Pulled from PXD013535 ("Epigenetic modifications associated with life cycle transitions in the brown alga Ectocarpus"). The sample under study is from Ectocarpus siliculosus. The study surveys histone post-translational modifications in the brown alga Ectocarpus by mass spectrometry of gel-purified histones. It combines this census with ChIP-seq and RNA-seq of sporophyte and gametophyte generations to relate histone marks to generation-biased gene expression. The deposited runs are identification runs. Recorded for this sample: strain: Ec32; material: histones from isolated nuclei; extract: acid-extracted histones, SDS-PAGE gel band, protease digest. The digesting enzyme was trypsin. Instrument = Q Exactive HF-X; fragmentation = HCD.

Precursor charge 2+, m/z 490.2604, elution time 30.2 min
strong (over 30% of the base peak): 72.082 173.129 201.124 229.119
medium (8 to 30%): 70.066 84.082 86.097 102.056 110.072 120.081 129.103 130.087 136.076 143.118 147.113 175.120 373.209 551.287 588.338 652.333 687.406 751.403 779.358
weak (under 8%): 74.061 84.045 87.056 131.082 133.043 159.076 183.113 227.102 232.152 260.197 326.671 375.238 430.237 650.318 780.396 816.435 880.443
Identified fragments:
147.113	y1 +K
260.197	y2 +L
551.287	y5 +GSM(ox)
652.333	y6 +T
326.671	y6(2+)
751.403	y7 +V
880.443	y8 +E
229.119	b2 +VE
129.103	y1-18
130.087	y1-17
588.338	y6-64
687.406	y7-64
201.124	a2
131.082	int(TG-28)
159.076	int(TG)
72.082	imm. V
74.061	imm. T
84.045	imm. E-18
84.082	imm. K-17
86.097	imm. L/I
102.056	imm. E
Assignment: VEVTGSM(ox)LK
Est. probability: 99%
Not ruled out: none close
Modifications: oxidation on M7
Molecular formula: C41H74N10O15S
Intensity explained: 69%
Bond coverage: 6 of 8
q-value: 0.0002
Protein: CS domain-containing protein (Esi_0000_0477, D8LBI6)
Location: 107-115
Species: Ectocarpus siliculosus
Order taken from the database: G5-M7